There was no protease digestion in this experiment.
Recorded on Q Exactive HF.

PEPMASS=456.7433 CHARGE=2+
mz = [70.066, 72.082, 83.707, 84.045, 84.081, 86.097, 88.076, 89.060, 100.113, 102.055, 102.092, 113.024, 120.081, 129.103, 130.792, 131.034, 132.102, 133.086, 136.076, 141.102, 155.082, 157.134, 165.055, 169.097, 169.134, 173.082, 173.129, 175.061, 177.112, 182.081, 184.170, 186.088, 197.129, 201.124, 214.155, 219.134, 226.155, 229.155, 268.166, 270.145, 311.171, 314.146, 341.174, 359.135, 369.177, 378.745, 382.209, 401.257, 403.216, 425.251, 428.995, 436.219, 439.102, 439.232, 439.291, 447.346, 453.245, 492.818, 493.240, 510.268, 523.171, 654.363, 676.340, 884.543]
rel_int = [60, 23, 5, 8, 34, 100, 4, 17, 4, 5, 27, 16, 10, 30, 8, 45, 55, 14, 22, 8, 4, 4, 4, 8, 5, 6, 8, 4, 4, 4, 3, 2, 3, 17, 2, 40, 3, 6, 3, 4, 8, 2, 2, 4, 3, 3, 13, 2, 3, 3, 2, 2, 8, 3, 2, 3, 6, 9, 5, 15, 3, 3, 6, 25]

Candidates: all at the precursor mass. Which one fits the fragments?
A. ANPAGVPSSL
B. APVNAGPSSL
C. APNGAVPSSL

Answer: B, APVNAGPSSL. Matching b and y ions: 5 for A, 8 for B and 5 for C.

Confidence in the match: confident
Ion assignments: 70.066 = immonium P, 72.082 = immonium V, 86.097 = immonium L/I, 132.102 = y1, 141.102 = a2, 155.082 = internal-GP, 169.097 = b2, 169.134 = internal-PV-CO, 186.088 = internal-NA, 197.129 = internal-PV, 201.124 = y2-H2O, 219.134 = y2, 268.166 = b3, 311.171 = internal-PVN, 382.209 = b4, 403.216 = y4, 425.251 = a5, 436.219 = b5-NH3, 439.232 = internal-PVNAG, 453.245 = b5, 493.240 = b6-NH3, 510.268 = b6, 676.340 = b8-H2O